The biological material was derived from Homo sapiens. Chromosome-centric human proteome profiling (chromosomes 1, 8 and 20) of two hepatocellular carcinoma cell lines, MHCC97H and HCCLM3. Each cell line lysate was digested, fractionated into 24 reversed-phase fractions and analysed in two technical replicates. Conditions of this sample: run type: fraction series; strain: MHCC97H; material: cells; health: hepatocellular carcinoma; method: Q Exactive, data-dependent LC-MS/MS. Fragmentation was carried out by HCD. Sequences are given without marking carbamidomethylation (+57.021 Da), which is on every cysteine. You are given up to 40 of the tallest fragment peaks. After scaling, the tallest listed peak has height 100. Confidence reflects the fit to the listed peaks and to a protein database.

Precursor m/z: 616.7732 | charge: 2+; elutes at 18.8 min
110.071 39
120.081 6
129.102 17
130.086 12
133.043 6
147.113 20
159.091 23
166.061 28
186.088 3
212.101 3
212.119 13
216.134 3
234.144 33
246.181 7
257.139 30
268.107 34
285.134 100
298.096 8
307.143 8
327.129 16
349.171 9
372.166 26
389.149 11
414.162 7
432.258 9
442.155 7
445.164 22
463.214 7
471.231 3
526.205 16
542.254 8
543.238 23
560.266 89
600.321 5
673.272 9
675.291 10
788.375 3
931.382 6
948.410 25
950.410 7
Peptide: FHCIDPNDSK - 99%
Elemental formula: C52H77N15O18S; Calculated mass: 1231.5292 Da; Precursor error: +2.2 ppm; Explained intensity: 77%; Bonds covered: 9 of 9; Protein: Prostaglandin E synthase 3 (PTGES3, Q15185); Location: 56-65; Protein's organism: Homo sapiens; Stretches of unproven order: none
What each peak is: b2 285.13, y5 560.27, immonium H 110.07, y2 234.14, a2 257.14, y8 948.41, y9^2 543.24, b3 445.16, y1 147.11, y1-H2O 129.10, internal DPN 327.13, internal HCID 526.21, y1-NH3 130.09, internal CID 389.15, y6 675.29, b5 673.27, y3 349.17, internal HC 298.10, y5-H2O 542.25, internal PNDS 414.16, internal DPND 442.16, y4 463.21, y8-NH3 931.38, immonium C(cam) 133.04, immonium F 120.08, y7 788.38, internal PN 212.10, y2-H2O 216.13